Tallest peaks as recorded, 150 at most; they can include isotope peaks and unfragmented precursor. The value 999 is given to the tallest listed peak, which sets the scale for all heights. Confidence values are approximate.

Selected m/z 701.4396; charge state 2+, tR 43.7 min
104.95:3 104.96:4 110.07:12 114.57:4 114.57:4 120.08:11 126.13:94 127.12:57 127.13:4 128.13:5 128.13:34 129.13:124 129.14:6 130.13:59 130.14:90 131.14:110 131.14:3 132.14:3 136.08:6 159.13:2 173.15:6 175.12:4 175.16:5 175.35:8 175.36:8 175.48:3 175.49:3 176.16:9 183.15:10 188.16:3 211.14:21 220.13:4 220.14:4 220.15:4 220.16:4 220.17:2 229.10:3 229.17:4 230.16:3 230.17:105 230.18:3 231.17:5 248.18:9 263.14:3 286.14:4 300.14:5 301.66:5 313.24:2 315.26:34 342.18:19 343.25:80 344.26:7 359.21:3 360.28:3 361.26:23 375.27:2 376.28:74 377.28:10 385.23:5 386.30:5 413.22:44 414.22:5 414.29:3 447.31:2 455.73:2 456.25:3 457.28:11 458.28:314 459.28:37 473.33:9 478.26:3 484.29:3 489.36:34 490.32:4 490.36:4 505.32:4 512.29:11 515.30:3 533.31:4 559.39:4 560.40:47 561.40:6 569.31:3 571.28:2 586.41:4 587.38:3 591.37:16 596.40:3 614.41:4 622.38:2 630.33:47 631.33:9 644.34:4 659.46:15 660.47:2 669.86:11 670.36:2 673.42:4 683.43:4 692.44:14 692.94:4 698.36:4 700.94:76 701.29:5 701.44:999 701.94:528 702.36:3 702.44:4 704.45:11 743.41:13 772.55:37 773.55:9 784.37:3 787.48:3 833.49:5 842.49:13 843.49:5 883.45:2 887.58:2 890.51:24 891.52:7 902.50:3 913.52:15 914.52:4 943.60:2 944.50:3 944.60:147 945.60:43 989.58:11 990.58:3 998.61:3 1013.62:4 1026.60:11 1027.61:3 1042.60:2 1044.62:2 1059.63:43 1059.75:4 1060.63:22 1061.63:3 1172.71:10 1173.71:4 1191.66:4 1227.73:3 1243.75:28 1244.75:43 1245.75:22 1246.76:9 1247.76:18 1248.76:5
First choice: [TMT6plex]-LN[Deamidated]GDIVALK[TMT6plex]
Match probability: 99%
Modifications: a TMT 6/10/11-plex tag on the N-terminus, deamidation on N2 and a TMT 6/10/11-plex tag on K9
Elemental formula: C58[13C]8H114N12[15N]2O18
Calculated mass: 1400.8645 Da
Matched intensity: 82%
Measured neutral mass: 1400.865 Da
Order taken from the database: none
Ion assignments:
reporter: 126.13
reporter: 127.12
reporter: 127.13
reporter: 128.13
reporter: 128.13
reporter: 129.13
reporter: 129.14
reporter: 130.13
reporter: 130.14
reporter: 131.14
reporter: 131.14
reporter 13C: 132.14
whole tag: 230.17
whole tag 13C: 231.17
int. GDI: 286.14
a1: 315.26
b1: 343.25
b1 13C: 344.26
y1: 376.28
y1 13C: 377.28
b2: 458.28
b2 13C: 459.28
y2: 489.36
y2 13C: 490.36
b3: 515.30
y3: 560.40
y3 13C: 561.40
b4: 630.33
b4 13C: 631.33
y4: 659.46
y4 13C: 660.47
prec-H2O^2: 692.44
prec-H2O^2 13C: 692.94
prec^2: 701.44
prec^2 13C: 701.94
prec^2 13C2: 702.44
b5: 743.41
y5: 772.55
y5 13C: 773.55
b6: 842.49
b6 13C: 843.49
y6: 887.58
b7: 913.52
b7 13C: 914.52
y7: 944.60
y7 13C: 945.60
a8: 998.61
b8: 1026.60
b8 13C: 1027.61
y8-NH3: 1042.60
y8: 1059.63
y8 13C: 1060.63
y8 13C2: 1061.63

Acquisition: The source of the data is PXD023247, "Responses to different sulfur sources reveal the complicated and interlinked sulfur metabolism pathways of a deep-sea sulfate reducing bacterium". This sample is of Oceanidesulfovibrio marinus origin. Experimental condition: run type: fraction series; strain: CS1; material: cells. enzyme=trypsin. Mass spectrometer: Q Exactive Plus. Fragmentation method: HCD.